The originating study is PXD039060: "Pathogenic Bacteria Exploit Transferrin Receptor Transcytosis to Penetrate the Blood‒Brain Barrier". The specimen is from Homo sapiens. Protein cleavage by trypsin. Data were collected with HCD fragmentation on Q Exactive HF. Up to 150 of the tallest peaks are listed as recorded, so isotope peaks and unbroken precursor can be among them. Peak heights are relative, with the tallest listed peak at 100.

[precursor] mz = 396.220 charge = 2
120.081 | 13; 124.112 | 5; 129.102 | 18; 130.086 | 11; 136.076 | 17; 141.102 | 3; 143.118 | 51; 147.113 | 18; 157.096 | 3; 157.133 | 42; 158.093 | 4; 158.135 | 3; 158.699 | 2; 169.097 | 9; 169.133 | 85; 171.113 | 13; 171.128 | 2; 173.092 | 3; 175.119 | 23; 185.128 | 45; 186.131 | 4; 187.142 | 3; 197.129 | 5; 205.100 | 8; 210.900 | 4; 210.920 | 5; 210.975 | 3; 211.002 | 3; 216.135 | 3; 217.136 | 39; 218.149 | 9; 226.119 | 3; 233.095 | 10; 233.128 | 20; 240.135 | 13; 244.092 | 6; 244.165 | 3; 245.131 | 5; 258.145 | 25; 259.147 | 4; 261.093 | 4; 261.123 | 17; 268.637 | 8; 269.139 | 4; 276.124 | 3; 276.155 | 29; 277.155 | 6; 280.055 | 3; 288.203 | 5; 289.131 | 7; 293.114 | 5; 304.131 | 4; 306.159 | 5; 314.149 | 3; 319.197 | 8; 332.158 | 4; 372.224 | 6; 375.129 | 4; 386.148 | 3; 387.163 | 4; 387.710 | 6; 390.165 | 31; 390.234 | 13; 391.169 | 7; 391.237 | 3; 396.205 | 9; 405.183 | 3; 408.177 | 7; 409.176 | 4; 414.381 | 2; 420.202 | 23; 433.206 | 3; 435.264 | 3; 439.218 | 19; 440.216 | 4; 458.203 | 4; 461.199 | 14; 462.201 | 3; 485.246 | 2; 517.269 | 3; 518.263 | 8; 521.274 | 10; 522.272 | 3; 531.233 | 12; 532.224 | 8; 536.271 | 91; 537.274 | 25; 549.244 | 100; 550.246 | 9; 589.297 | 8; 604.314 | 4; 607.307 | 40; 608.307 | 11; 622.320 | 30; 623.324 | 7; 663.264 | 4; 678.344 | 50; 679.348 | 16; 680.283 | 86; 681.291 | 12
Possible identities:
1. LAM(ox)ELAK | confident, 99%
Modified residues: oxidation on M3
Theoretical neutral mass: 790.4259 Da
Intensity explained: 22%
Bonds covered: 6 of 6
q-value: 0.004
Protein match: Meiosis-specific nuclear structural protein 1 (MNS1, Q8NEH6)
Taxon: Homo sapiens
Fragment annotation:
y1-H2O+	129.102
y1-NH3+	130.086
y1+	147.113
a2+	157.133
a2+ iso1	158.135
b2+	185.128
b2+ iso1	186.131
y2+	218.149
b3-H2O+	314.149
b3+	332.158
precursor-NH3++	387.710
a4+	433.206
b4+	461.199
b4+ iso1	462.201
y5-H2O+	589.297
y5+	607.307
y5+ iso1	608.307
y6+	678.344
y6+ iso1	679.348